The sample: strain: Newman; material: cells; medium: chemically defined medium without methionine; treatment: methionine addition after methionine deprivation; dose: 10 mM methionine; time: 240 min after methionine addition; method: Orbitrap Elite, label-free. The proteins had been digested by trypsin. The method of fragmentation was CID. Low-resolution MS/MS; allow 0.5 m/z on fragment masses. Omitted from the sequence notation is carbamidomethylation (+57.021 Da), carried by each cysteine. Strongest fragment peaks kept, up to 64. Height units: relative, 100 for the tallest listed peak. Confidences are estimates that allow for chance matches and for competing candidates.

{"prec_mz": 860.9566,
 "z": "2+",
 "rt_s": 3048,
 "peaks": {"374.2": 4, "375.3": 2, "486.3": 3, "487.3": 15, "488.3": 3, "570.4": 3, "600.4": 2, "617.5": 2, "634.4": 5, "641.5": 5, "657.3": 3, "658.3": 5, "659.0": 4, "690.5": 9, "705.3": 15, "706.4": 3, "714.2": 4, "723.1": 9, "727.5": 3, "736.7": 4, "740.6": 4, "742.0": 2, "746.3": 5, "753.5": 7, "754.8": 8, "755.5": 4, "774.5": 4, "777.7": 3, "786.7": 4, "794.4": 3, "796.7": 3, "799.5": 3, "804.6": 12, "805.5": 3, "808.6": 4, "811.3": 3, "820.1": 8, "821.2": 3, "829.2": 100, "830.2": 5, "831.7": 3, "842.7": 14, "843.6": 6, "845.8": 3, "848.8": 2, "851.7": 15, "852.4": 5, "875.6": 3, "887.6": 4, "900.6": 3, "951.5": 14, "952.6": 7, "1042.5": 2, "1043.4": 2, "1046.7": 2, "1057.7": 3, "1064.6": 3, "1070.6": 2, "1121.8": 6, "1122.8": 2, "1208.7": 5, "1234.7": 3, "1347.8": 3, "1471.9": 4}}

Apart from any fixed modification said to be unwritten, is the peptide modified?
Yes, the peptide carries oxidation on M12.

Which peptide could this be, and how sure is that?
VIEGNSGLFVAM(ox)PSKR
Estimated probability: 99%

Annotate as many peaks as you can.
y4 (487.3), y5 (634.4), y6 (705.3), y7 (804.6), y8 (951.5), y9 (1064.6), y11 (1208.7), y13(2+) (690.5), y14(2+) (754.8), b6 (600.4), b7 (657.3), b12 (1234.7), y9-H2O (1046.7), b8-NH3 (753.5), b9-NH3 (900.6), b11-NH3 (1070.6), precursor-H2O(2+) (851.7), y4 isotope (488.3), y6 isotope (706.4), y7 isotope (805.5), y8 isotope (952.6)